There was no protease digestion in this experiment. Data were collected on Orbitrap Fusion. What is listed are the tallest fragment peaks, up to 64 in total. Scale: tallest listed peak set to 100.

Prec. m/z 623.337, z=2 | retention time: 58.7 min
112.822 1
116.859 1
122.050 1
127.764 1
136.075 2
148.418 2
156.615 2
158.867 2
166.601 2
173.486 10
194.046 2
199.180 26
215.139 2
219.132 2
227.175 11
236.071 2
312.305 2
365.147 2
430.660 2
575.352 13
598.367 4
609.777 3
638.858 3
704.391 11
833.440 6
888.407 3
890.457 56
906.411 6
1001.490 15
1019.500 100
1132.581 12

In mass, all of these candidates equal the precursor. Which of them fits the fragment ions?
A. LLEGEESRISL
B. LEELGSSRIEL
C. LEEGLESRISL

Best fit: A
b and y ions matched to peaks: 8 for A, 2 for B and 4 for C.

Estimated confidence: 0.99
Assigned peaks:
m/z 219.132: y2
m/z 575.352: y5
m/z 704.391: y6
m/z 833.440: y7
m/z 890.457: y8
m/z 1019.500: y9
m/z 1132.581: y10
m/z 227.175: b2
m/z 1001.490: y9-H2O
m/z 199.180: a2